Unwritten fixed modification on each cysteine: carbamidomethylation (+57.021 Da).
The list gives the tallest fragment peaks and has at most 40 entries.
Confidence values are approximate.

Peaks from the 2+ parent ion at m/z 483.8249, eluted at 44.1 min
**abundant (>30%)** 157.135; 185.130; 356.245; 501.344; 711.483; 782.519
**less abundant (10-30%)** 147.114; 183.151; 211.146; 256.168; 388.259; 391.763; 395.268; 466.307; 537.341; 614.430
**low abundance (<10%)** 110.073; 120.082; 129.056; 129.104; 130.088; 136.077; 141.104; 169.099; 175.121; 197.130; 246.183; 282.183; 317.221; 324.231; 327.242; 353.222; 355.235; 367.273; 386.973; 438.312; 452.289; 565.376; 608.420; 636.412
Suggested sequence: AIAPIIAAVK
Assignment confidence: 99%
PTMs: none
Chemical formula: C46H83N11O11
Mass error: +8.2 ppm
Intensity explained: 92%
Bonds covered: 8 of 9
Taxon: Homo sapiens
Order not shown by the fragments: A1-I2
Labelled peaks:
ion	m/z
y1	147.114
y2	246.183
y3	317.221
y4	388.259
y5	501.344
y6	614.430
y7	711.483
y7^2	356.245
y8	782.519
y8^2	391.763
b2	185.130
b3	256.168
b4	353.222
b5	466.307
y1-H2O	129.104
y1-NH3	130.088
a2	157.135
a5	438.312
AP-CO internal	141.104
AP internal	169.099
PI-CO internal	183.151
PI internal	211.146
IAP internal	282.183
PII internal	324.231
IAAV internal	355.235
IAPI internal	395.268
PIIAAV internal	565.376

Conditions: The sample was prepared from Homo sapiens. Fragmentation used: HCD.